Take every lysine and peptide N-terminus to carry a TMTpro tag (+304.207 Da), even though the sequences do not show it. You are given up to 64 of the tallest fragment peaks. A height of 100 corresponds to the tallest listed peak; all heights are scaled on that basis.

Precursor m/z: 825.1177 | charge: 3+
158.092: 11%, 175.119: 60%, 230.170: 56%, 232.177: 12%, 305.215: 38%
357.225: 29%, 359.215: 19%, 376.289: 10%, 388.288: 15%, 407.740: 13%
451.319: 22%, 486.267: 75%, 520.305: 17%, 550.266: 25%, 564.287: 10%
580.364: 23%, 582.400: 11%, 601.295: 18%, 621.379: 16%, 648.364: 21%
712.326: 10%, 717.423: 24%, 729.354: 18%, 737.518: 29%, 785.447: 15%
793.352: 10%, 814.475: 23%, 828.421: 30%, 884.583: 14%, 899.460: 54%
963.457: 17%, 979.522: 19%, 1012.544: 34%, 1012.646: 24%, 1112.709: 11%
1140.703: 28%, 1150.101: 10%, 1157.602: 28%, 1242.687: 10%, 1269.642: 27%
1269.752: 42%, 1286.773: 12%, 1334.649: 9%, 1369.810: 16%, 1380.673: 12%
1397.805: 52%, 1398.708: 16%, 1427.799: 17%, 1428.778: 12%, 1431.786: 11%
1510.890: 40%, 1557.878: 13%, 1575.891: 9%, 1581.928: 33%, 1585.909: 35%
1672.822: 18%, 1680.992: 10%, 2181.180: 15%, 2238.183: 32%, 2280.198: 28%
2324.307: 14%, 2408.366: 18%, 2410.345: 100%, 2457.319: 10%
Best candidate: KFQQEQLAVQDEM(ox)VR [0.99]
Mass error: +0.8 ppm
Matched intensity: 50%
Backbone bonds with an ion: 11 of 14
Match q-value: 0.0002
Protein match: MICOS complex subunit Mic25 (Chchd6, Q91VN4)
Position in protein: 127-141
Taxon: Mus musculus
Measured neutral mass: 2472.331 Da
Labelled peaks: 158.092 (y1-NH3) | 175.119 (y1) | 305.215 (whole tag) | 357.225 (y3-CH4SO) | 486.267 (y4-CH4SO) | 550.266 (y4) | 601.295 (y5-CH4SO) | 729.354 (y6-CH4SO) | 737.518 (b1) | 793.352 (y6) | 828.421 (y7-CH4SO) | 884.583 (b2) | 899.460 (y8-CH4SO) | 963.457 (y8) | 1012.544 (y9-CH4SO) | 1012.646 (b3) | 1112.709 (a4) | 1140.703 (b4) | 1269.642 (y11-CH4SO) | 1269.752 (b5) | 1369.810 (a6) | 1397.805 (b6) | 1510.890 (b7) | 1581.928 (b8) | 1672.822 (y14-CH4SO) | 1680.992 (b9)

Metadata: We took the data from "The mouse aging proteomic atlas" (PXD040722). Origin (species): Mus musculus. Conditions of this sample: strain: C57BL/6J; genotype: wild type; mixed in run: ages 6, 15, 24 and 30 months. The enzyme used for digestion was trypsin. The mass spectrometer used for acquisition was Orbitrap Fusion Lumos.